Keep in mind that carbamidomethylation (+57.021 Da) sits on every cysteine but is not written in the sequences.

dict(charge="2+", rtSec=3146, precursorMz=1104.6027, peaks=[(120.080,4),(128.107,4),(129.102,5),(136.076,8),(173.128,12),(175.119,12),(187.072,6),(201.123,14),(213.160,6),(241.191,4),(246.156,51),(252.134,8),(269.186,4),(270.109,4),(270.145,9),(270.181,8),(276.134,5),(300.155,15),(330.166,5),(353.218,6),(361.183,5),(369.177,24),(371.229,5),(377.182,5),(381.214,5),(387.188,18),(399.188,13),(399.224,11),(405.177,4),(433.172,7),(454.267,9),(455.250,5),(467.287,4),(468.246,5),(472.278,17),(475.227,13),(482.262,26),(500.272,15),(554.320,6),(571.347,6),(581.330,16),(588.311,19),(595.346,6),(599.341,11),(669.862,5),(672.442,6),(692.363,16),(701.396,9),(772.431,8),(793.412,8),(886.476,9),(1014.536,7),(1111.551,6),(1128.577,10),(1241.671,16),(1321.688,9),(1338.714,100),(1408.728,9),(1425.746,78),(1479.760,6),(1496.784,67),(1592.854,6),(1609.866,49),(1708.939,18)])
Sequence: not identified

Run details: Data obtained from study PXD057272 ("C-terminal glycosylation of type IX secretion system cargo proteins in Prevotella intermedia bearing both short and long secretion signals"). Sample origin: Prevotella intermedia ATCC 25611 = DSM 20706. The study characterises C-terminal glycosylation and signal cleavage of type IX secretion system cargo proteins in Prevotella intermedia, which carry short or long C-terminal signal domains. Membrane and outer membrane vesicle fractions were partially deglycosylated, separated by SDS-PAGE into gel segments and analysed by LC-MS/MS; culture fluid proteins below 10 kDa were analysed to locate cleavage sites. Experimental condition: strain: ATCC 25611; medium: brain-heart infusion and tryptic soy broth with hemin, vitamin K and cysteine; time: 24 h growth. Peptides were generated by digestion with trypsin. Instrument = Orbitrap Fusion Lumos.